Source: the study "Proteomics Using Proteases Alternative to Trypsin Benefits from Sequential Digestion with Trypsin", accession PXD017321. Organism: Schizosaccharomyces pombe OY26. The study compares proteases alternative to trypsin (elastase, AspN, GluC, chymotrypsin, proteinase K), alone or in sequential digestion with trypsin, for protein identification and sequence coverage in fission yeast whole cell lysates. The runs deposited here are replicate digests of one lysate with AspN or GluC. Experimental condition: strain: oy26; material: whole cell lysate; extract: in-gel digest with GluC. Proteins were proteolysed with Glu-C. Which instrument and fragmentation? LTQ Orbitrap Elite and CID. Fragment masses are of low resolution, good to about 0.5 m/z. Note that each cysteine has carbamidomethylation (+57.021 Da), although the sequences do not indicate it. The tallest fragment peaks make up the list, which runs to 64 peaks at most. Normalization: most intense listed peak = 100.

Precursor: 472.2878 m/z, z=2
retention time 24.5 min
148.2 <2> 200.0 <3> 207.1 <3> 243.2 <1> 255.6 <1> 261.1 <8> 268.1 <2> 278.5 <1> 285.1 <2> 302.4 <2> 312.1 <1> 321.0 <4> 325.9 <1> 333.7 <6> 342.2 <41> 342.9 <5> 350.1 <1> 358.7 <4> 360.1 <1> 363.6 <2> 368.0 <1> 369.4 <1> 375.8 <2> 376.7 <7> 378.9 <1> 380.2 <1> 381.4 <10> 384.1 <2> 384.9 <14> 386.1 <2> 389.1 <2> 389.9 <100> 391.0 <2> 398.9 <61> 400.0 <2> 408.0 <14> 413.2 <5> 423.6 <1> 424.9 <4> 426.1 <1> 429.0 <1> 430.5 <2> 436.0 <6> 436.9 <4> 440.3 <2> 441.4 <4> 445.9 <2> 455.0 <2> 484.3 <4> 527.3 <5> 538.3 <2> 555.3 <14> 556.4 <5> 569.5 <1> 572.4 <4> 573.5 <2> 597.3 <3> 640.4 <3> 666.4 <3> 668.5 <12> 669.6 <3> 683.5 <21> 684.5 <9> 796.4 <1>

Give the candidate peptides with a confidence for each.
RQKAAKLE
Confidence: very high
Other candidates: n/a

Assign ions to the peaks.
y1 at 148.2 | y2 at 261.1 | b3 at 413.2 | b4 at 484.3 | b5 at 555.3 | b6 at 683.5 | b6++ at 342.2 | b7++ at 398.9 | b6-NH3 at 666.4 | b7-H2O++ at 389.9 | a5 at 527.3 | b5 isotope at 556.4 | b6 isotope at 684.5

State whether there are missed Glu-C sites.
No site was missed.

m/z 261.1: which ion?
m/z 261.1 is due to y2, that is, the last 2 residues (LE), charge 1+.

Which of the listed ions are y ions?
y1 and y2.